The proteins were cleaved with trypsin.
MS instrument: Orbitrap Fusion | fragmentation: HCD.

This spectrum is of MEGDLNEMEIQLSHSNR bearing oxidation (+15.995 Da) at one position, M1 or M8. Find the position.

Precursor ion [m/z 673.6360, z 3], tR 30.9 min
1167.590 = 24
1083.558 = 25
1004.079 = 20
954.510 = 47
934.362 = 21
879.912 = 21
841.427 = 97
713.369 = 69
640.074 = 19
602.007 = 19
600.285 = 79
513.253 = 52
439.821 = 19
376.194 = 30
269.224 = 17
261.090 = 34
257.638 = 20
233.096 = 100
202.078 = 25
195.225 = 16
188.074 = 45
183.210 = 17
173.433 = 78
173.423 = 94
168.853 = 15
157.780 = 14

Agreement with b2 at 261.090 and y15^2 at 879.912 is found for M8 but not for M1. The modified site is M8, giving MEGDLNEM[Oxidation]EIQLSHSNR.

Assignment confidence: 98%
Annotation: 233.096 (a2), 841.427 (y7), 600.285 (y5), 713.369 (y6), 513.253 (y4), 954.510 (y8), 261.090 (b2), 376.194 (y3), 1083.558 (y9), 879.912 (y15^2)